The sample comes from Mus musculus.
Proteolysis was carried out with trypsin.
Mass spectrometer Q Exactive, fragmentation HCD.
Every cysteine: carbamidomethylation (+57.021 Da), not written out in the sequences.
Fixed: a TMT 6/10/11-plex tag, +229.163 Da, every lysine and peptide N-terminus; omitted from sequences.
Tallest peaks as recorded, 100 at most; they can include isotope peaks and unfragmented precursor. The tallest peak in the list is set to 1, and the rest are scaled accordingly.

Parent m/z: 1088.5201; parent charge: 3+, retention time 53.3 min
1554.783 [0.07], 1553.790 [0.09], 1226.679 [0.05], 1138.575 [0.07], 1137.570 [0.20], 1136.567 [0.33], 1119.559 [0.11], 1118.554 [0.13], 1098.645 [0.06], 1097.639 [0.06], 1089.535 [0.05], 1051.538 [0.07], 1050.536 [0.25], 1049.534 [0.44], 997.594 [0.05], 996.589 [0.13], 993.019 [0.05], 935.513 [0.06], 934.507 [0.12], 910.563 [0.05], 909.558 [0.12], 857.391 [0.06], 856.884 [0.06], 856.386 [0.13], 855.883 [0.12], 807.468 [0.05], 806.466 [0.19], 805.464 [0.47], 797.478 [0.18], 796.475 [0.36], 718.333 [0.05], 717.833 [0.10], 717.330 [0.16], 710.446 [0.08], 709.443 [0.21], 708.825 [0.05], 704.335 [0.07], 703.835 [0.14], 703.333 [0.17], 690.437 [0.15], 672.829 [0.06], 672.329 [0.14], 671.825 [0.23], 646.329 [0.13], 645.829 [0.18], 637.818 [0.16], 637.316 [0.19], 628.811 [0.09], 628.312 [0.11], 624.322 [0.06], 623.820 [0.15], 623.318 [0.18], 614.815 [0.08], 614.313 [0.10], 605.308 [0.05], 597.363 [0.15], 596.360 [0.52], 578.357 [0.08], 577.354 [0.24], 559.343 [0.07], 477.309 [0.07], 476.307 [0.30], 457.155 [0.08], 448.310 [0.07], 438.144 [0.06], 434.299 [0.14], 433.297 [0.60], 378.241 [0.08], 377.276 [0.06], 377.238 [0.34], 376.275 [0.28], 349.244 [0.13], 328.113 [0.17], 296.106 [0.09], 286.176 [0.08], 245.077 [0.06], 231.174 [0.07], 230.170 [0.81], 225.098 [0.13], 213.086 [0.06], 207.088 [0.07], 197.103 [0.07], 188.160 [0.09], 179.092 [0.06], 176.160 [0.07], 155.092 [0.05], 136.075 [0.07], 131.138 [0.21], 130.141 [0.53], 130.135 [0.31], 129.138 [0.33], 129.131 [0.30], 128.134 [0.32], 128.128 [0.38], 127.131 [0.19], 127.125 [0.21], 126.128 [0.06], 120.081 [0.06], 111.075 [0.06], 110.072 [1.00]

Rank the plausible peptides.
FVTLDEDSHCYNPDDETSLSLYGK
Match confidence: firm, 99%

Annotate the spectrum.
110.072: Imm-H, 111.075: Imm-H M+1, 120.081: Imm-F, 126.128: reporter, 127.125: reporter, 127.131: reporter, 128.128: reporter, 128.134: reporter, 129.131: reporter, 129.138: reporter, 130.135: reporter, 130.141: reporter, 131.138: reporter, 136.075: Imm-Y, 197.103: internal SH-CO, 207.088: internal SH-H2O, 213.086: internal PD, 225.098: internal SH, 230.170: whole tag, 231.174: whole tag M+1, 245.077: internal DE, 328.113: internal PDD, 349.244: a1, 376.275: y1, 377.238: b1, 377.276: y1 M+1, 378.241: b1 M+1, 433.297: y2, 434.299: y2 M+1, 438.144: internal CYN, 448.310: a2, 457.155: internal PDDE, 476.307: b2, 477.309: b2 M+1, 559.343: b3-H2O, 577.354: b3, 578.357: b3 M+1, 596.360: y3, 597.363: y3 M+1, 628.312: b9-H2O(2+), 628.811: b9-H2O(2+) M+1, 637.316: b9(2+), 637.818: b9(2+) M+1, 690.437: b4, 709.443: y4, 710.446: y4 M+1, 717.330: b10(2+), 717.833: b10(2+) M+1, 718.333: b10(2+) M+2, 796.475: y5, 797.478: y5 M+1, 805.464: b5, 806.466: b5 M+1, 807.468: b5 M+2, 855.883: b12(2+), 856.386: b12(2+) M+1, 856.884: b12(2+) M+2, 857.391: b12(2+) M+3, 909.558: y6, 910.563: y6 M+1, 934.507: b6, 935.513: b6 M+1, 996.589: y7, 997.594: y7 M+1, 1049.534: b7, 1050.536: b7 M+1, 1051.538: b7 M+2, 1097.639: y8, 1098.645: y8 M+1, 1118.554: b8-H2O, 1119.559: b8-H2O M+1, 1136.567: b8, 1137.570: b8 M+1, 1138.575: b8 M+2, 1226.679: y9, 1553.790: y12, 1554.783: y12 M+1

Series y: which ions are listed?
y1, y2, y3, y4, y5, y6, y7, y8, y9 and y12.